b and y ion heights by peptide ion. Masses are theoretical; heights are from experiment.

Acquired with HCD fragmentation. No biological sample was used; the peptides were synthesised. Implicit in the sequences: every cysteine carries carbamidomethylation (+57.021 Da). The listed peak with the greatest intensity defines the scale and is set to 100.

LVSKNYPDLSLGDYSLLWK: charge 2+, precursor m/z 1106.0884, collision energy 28
(1783.890 9.1) "y15+"
(1669.847 9.1) "y14+"
(1506.784 100.0) "y13+"
(1402.721 18.2) "b13+"
(1294.704 27.3) "y11+"
(1230.673 9.1) "b11+"
(1181.620 27.3) "y10+"
(1094.588 18.2) "y9+"
(1030.557 18.2) "b9+"
(1000.012 81.8) "y17++"
(981.504 18.2) "y8+"
(956.496 27.3) "y16++"
(917.473 27.3) "b8+"
(809.456 27.3) "y6+"
(705.393 100.0) "b6+"
(646.392 9.1) "y5+"
(542.330 36.4) "b5+"
(446.276 18.2) "y3+"
(428.287 18.2) "b4+"
(333.192 45.5) "y2+"

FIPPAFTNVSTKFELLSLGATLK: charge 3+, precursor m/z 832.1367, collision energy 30
(1507.873 5.6) "y14+"
(1191.698 27.8) "y11+"
(1118.107 100.0) "b21++"
(1117.625 77.8) "y21++"
(1069.099 36.1) "y20++"
(1044.630 25.0) "y10+"
(1020.572 11.1) "y19++"
(985.054 8.3) "y18++"
(915.587 22.2) "y9+"
(911.520 8.3) "y17++"
(802.503 38.9) "y8+"
(689.419 47.2) "y7+"
(602.387 11.1) "y6+"
(489.303 22.2) "y5+"
(432.282 5.6) "y4+"
(361.245 8.3) "y3+"
(261.160 16.7) "b2+"
(260.197 8.3) "y2+"
(147.113 11.1) "y1+"

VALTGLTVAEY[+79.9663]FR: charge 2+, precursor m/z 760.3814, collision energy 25
(1349.650 10.0) "y11+"
(1236.566 48.0) "y10+"
(1135.518 68.0) "y9+"
(1078.497 28.0) "y8+"
(965.413 100.0) "y7+"
(955.546 3.0) "b10+"
(864.365 59.0) "y6+"
(765.297 98.0) "y5+"
(755.466 4.0) "b8+"
(694.260 25.0) "y4+"
(675.329 22.0) "y11++"
(656.398 9.0) "b7+"
(618.787 14.0) "y10++"
(565.217 14.0) "y3+"
(555.350 17.0) "b6+"
(442.266 19.0) "b5+"
(385.245 21.0) "b4+"
(284.197 15.0) "b3+"
(175.119 5.0) "y1+"
(171.113 19.0) "b2+"

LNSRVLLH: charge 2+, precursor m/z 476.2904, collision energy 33
(838.489 8.0) "y7+"
(796.504 35.0) "b7+"
(724.446 5.0) "y6+"
(683.420 19.0) "b6+"
(570.336 5.0) "b5+"
(471.267 4.0) "b4+"
(419.748 3.0) "y7++"
(269.161 7.0) "y2+"
(228.134 3.0) "b2+"
(156.077 100.0) "y1+"

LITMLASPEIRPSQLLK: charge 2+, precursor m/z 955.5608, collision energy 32
(1683.946 6.0) "y15+"
(1451.858 23.0) "y13+"
(1338.774 88.0) "y12+"
(1267.737 84.0) "y11+"
(1180.705 100.0) "y10+"
(954.609 19.0) "y8+"
(842.477 56.0) "y15++"
(841.525 16.0) "y7+"
(791.953 16.0) "y14++"
(726.433 13.0) "y13++"
(685.424 13.0) "y6+"
(669.891 6.0) "y12++"
(643.385 12.0) "b6+"
(634.372 12.0) "y11++"
(590.856 7.0) "y10++"
(572.348 14.0) "b5+"
(459.264 41.0) "b4+"
(328.223 46.0) "b3+"
(260.197 13.0) "y2+"
(227.175 32.0) "b2+"
(147.113 16.0) "y1+"

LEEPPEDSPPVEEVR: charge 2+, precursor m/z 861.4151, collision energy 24
(1350.654 3.0) "y12+"
(1253.601 4.0) "y11+"
(1027.505 2.0) "y9+"
(912.479 5.0) "y8+"
(897.384 2.0) "b8+"
(825.446 7.0) "y7+"
(740.352 5.0) "y13++"
(728.394 1.0) "y6+"
(675.830 100.0) "y12++"
(627.304 4.0) "y11++"
(532.273 1.0) "y4+"
(372.177 2.0) "b3+"
(274.187 1.0) "y2+"
(243.134 4.0) "b2+"